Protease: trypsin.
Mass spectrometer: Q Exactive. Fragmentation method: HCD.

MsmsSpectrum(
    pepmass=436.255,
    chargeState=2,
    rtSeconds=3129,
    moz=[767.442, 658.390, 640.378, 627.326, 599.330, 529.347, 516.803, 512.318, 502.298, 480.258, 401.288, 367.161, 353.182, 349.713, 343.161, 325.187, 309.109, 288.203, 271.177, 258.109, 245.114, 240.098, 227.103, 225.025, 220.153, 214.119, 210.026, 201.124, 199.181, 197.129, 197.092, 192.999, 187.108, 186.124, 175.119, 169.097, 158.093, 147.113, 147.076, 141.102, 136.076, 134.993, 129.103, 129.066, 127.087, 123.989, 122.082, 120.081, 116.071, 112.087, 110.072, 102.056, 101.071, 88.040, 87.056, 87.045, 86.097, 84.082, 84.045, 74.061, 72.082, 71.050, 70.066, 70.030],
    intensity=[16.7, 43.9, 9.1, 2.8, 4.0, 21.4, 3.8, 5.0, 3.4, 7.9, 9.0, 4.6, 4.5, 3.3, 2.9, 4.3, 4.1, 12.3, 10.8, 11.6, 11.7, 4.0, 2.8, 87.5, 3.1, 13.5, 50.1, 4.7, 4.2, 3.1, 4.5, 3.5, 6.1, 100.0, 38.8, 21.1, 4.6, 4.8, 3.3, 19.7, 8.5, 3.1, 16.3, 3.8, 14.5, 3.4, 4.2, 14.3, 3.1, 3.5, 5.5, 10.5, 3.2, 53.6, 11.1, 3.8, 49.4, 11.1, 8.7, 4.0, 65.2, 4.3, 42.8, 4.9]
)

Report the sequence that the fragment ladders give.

The precursor's neutral mass is 870.495 Da, given m/z 436.255 and charge 2+.

y ions in order from the C-terminus, measured from water plus a proton (19.018):
y1 175.119: +156.101 = R
y2 288.203: +113.084 = L/I
y3 401.288: +113.085 = L/I
y4 529.347: +128.059 = Q
y5 658.390: +129.043 = E
From the last y ion to the whole peptide (MH+): 213.11 = maybe G + R, or N + V; order not shown

Starting from a proton (1.007), the b series reads from the N-terminus:
b2 214.119: +213.112 = maybe G + R, or N + V; order not shown
b3 343.161: +129.042 = E

Together the steps give {213.112}EQLLR, with each open stretch written as its mass. Each L may be isoleucine.

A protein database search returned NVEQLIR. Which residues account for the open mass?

Gap 213.112 -> NV (213.111)
The whole peptide comes to 870.492 Da, against 870.495 measured.

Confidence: 0.95
Annotated peaks: imm. V 72.082, imm. E-H2O 84.045, imm. L/I 86.097, a1+ 87.056, imm. Q 101.071, imm. E 102.056, imm. R-NH3 112.087, y1-NH3+ 158.093, y1+ 175.119, a2+ 186.124, b2-NH3+ 197.092, b2+ 214.119, int. EQ-H2O 240.098, int. EQ 258.109, y2-NH3+ 271.177, y2+ 288.203, b3+ 343.161, y3+ 401.288, y4-NH3+ 512.318, y4+ 529.347, y5-H2O+ 640.378, y5+ 658.390